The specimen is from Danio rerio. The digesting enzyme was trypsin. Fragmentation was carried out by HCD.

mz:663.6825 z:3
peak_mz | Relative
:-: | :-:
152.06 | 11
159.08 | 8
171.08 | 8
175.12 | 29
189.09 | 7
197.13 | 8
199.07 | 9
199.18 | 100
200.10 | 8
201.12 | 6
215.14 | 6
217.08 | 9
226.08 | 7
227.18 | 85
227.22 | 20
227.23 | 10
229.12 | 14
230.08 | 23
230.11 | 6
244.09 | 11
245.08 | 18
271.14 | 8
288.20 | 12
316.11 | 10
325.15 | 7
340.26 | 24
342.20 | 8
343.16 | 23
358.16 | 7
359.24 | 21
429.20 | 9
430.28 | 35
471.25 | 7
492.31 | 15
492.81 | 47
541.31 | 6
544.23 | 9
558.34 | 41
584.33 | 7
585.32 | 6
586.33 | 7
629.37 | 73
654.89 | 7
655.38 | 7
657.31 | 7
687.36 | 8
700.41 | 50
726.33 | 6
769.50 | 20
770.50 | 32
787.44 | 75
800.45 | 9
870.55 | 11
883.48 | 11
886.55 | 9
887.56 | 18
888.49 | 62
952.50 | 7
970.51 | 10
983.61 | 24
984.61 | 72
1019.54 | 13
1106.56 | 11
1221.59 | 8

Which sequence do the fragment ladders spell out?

Precursor record: m/z 663.6825 | charge 3+ | neutral mass 1988.026 Da.

Reading the y ions from the C-terminus, with water plus a proton (19.018) as the start:
y1 175.12: +156.10 = R
y2 288.20: +113.08 = L/I
y3 359.24: +71.04 = A
y4 430.28: +71.04 = A
y5 558.34: +128.06 = Q
y6 629.37: +71.03 = A
y7 700.41: +71.04 = A
y8 787.44: +87.03 = S
y9 888.49: +101.05 = T
y10 1019.54: +131.05 = M
y11 1106.56: +87.02 = S
y12 1221.59: +115.03 = D
Subtracting the last y ion from MH+: 767.44 = an unread stretch

The b ladder begins at 1.007 (a proton) and is read from the N-terminus:
b2 227.18: +226.17 = tentatively L/I + L/I
b3 340.26: +113.08 = L/I
b ion 883.48: +543.22 = an unread stretch
b ion 970.51: +87.03 = S

The complement of y 1221.59 lies 428.19 from b 340.26: an unread stretch

That gives (226.17 Da)L(428.19 Da)DSMTSAAQAALR; these steps do not settle the rest. L stands for leucine or isoleucine, which have the same mass.

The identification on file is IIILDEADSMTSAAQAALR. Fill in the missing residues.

Gap 226.17 -> II (226.168)
Gap 428.19 -> LDEA (428.191)
The whole peptide comes to 1988.025 Da, against 1988.026 measured.

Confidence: secure, 99%
Annotation:
175.12 y1+
288.20 y2+
359.24 y3+
430.28 y4+
558.34 y5+
629.37 y6+
700.41 y7+
787.44 y8+
888.49 y9+
1019.54 y10+
1106.56 y11+
1221.59 y12+
227.18 b2+
340.26 b3+
883.48 b8+
970.51 b9+
541.31 y5-NH3+
952.50 b9-H2O+
199.18 a2+
159.08 int(SA)
171.08 int(TS-H2O)
189.09 int(TS)
200.10 int(AQ)
201.12 int(LD-CO)
217.08 int(DE-CO)
229.12 int(LD)
230.11 int(SAA)
245.08 int(DE)
271.14 int(AAQ)
316.11 int(DEA)
342.20 int(ILD)
358.16 int(LDE)
429.20 int(LDEA)
471.25 int(ILDE)